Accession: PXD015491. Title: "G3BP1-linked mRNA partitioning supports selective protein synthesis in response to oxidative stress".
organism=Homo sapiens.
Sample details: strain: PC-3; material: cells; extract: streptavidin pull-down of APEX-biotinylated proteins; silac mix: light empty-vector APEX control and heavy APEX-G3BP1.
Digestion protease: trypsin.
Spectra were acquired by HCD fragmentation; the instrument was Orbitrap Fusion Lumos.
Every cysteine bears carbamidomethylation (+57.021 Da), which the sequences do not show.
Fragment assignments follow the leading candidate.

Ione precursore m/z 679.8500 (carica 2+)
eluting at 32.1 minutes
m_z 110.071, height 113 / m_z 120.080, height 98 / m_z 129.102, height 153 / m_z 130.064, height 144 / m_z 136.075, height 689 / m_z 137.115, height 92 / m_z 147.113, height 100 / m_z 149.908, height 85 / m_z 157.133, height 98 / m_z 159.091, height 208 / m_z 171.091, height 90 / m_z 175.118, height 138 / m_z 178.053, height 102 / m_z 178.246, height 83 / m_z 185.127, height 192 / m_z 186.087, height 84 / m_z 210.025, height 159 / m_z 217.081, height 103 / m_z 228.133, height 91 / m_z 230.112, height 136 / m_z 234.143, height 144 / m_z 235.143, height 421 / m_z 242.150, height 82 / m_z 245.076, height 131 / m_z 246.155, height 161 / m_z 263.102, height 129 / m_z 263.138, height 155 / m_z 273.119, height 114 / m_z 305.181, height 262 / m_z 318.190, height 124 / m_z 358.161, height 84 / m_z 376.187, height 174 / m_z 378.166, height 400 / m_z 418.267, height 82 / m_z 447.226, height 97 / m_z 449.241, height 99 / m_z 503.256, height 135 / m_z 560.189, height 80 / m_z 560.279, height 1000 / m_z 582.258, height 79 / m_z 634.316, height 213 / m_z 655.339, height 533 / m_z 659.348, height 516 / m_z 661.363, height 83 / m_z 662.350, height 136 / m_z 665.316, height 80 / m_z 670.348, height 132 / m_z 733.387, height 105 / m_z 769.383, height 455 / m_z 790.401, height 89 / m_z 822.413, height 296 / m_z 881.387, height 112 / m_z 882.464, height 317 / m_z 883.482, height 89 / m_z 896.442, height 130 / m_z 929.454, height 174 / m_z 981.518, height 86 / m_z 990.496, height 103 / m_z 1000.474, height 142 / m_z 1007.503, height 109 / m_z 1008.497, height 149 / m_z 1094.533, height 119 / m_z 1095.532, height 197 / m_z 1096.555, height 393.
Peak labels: 185.127 (y1) | 655.339 (y6) | 769.383 (y7) | 882.464 (y8) | 1096.555 (y10) | 263.138 (b2) | 378.166 (b3) | 376.187 (y7-H2O++) | 235.143 (a2) | 136.075 (immonium Y)
Best match: YVDVLNPSGTQR[+10.0083]
Est. probability: 99%
Modified residues: a heavy SILAC label on R12 | Calculated monoisotopic mass: 1357.6865 Da | Intensity explained: 32% | Protein: Protein transport protein Sec16A (SEC16A, O15027) | Protein's organism: Homo sapiens | Neutral mass: 1357.685 Da | Order not shown by the fragments: Y1-V2, P7-Q11